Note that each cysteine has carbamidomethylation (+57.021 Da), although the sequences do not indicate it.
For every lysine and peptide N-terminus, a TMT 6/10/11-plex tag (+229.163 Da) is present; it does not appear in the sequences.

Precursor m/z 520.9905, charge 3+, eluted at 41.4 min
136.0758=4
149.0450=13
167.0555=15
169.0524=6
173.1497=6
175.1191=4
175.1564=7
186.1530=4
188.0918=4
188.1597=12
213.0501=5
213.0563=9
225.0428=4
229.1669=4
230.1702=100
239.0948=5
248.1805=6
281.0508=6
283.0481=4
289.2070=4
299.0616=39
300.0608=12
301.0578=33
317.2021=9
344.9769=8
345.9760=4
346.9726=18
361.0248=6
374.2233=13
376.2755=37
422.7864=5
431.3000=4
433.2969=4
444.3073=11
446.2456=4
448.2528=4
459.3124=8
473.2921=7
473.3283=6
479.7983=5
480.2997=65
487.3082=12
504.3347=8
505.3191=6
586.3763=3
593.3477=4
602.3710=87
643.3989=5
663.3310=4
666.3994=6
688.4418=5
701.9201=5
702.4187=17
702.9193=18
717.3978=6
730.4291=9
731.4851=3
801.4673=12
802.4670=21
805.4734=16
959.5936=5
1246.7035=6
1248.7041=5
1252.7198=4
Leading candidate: SGLKDPEK - firm
Modified residues: only the fixed ones
Chemical formula: C61[13C]12H124N13[15N]3O20
Precursor error: +0.3 ppm
Precursor neutral mass: 1559.950 Da
Residues whose order the peaks leave open: none
Peak assignments:
230.1702: cleaved tag
289.2070: a1
317.2021: b1
374.2233: b2
376.2755: y1
422.7864: b4^2
459.3124: a3
480.2997: b5^2
487.3082: b3
505.3191: y2
586.3763: internal LKD
593.3477: b7^2
602.3710: y3
643.3989: internal GLKD
717.3978: y4
959.5936: b5

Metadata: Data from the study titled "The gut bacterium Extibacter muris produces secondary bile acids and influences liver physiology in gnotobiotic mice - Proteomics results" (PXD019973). Organism: Mus musculus. Enzyme: trypsin. The mass spectrometer was Q Exactive HF.